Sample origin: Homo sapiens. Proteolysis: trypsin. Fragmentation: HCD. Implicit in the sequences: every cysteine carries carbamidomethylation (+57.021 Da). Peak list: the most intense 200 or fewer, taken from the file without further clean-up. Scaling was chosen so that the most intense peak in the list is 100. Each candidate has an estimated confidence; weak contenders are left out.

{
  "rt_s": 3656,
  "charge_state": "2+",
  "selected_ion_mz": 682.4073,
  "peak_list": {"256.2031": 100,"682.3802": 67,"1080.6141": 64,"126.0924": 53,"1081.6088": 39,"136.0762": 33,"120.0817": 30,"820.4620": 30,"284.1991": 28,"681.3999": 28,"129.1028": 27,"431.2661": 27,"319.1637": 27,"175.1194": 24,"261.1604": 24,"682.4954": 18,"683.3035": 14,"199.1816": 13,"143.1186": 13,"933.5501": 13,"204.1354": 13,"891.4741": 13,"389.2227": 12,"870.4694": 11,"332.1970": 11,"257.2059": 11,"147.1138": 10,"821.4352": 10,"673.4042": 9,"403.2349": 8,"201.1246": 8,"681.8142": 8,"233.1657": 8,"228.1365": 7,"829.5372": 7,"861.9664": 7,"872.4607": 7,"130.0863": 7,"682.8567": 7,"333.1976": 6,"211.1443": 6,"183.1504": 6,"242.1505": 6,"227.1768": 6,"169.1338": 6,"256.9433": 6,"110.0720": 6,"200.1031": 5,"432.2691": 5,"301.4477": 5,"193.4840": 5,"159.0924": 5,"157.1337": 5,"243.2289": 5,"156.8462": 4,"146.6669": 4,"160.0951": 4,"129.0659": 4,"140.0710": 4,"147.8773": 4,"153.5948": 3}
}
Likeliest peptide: K[+42.0106]LFIFQLIDGK (confidence 0.50); else [+42.0106]-KLFIFQLIDGK (confidence 0.45)
Localization is not certain.
Source protein: Gamma-tubulin complex component 5 (TUBGCP5, Q96RT8) | Organism: Homo sapiens | Observed mass: 1362.800 Da
Peak identities, assuming the first: imm F = 120.0817, imm K(ac)-NH3 = 126.0924, y1-H2O = 129.1028, y1-NH3 = 130.0863, a1 = 143.1186, y1 = 147.1138, int LI-CO = 199.1816, y2 = 204.1354, int LI = 227.1768, int LF-CO = 233.1657, int QL = 242.1505, a2 = 256.2031, a2 M+1 = 257.2059, int LF = 261.1604, b2 = 284.1991, y3 = 319.1637, int IFQ = 389.2227, b3 = 431.2661, b3 M+1 = 432.2691, parent-H2O++ = 673.4042, y7 = 820.4620, y8 = 933.5501, y9 = 1080.6141, y9 M+1 = 1081.6088